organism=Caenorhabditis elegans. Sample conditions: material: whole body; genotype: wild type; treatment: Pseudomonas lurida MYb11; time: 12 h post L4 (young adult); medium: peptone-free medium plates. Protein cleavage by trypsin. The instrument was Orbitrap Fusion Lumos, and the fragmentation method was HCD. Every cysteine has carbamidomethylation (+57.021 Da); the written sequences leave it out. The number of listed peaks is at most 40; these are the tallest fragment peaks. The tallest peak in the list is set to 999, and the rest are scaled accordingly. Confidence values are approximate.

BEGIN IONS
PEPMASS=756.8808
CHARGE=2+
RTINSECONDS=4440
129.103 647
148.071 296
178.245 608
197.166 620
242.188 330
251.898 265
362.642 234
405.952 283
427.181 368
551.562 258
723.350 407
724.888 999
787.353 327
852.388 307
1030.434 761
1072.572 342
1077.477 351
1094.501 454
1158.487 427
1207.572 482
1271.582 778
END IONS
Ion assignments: y1-H2O (129.103) | b2 (242.188) | y7-CH4SO (723.350) | p-CH4SO++ (724.888) | y7 (787.353) | y9 (1030.434) | y10-CH4SO (1094.501) | y10 (1158.487) | y11 (1271.582)
Peptide: KIIQNEGMSAM(+15.99)FK 60%; alternatively KIIQNEGM(+15.99)SAMFK 30%
The site of the modification is ambiguous.
Protein: ADP/ATP translocase (ant-1.1, O45865); Residues: 262-274; Protein's organism: Caenorhabditis elegans; Measured neutral mass: 1511.747 Da